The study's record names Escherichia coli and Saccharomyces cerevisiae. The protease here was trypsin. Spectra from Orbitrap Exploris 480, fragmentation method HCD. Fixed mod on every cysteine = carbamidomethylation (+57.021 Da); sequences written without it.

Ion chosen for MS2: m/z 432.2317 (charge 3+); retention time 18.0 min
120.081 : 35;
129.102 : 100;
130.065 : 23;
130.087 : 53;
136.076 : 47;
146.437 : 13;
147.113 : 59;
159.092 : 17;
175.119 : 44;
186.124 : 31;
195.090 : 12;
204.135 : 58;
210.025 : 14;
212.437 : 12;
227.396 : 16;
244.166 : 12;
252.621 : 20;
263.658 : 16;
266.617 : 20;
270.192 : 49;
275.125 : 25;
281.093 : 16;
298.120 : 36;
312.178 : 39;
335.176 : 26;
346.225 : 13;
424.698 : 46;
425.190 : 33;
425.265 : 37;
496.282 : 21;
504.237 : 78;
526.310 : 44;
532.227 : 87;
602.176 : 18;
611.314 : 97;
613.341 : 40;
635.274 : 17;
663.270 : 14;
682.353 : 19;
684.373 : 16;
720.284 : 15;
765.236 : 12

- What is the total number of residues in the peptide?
  Residues: 11.

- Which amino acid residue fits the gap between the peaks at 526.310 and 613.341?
  Observed 87.031, residue mass 87.032, matched to serine (S).

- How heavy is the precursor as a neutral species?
  It comes to 1293.673 Da, via (m/z − 1.00728) × 3.

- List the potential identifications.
  RIPEDASTLHR (99%)

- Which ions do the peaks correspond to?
  175.119	y1
263.658	y4^2
270.192	b2
312.178	y2
425.265	y3
496.282	b4
526.310	y4
611.314	b5
613.341	y5
682.353	b6
684.373	y6

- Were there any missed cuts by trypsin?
  Yes, 1; the enzyme did not cut after R1.

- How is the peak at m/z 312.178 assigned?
  The ion at m/z 312.178 is y2, corresponding to the last 2 residues (HR), charge 1+.

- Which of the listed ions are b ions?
  b2, b4, b5 and b6.